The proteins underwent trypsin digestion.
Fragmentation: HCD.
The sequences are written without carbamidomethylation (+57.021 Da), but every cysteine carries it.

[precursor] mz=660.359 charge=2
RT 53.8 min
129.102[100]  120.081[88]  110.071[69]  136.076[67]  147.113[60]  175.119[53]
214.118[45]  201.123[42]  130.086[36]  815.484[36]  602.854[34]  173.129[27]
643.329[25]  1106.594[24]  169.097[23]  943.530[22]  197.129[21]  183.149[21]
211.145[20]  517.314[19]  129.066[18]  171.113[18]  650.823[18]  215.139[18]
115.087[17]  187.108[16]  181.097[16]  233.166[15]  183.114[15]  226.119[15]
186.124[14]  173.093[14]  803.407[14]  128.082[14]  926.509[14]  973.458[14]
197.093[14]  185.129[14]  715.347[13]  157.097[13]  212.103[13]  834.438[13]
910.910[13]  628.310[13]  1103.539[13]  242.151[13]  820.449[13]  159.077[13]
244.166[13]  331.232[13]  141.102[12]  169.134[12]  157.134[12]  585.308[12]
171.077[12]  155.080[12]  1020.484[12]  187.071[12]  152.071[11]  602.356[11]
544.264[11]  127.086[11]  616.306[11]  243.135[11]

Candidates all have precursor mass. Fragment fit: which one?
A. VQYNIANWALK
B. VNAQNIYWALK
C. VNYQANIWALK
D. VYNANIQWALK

Choice C, VNYQANIWALK.

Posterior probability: 99%
What each peak is: {"147.113": "y1 +K", "331.232": "y3 +AL", "517.314": "y4 +W", "815.484": "y7 +ANI", "943.530": "y8 +Q", "1106.594": "y9 +Y", "214.118": "b2 +VN", "803.407": "b7", "129.102": "y1-H2O", "130.086": "y1-NH3", "926.509": "y8-NH3", "197.093": "b2-NH3", "186.124": "a2", "136.076": "Y immonium"}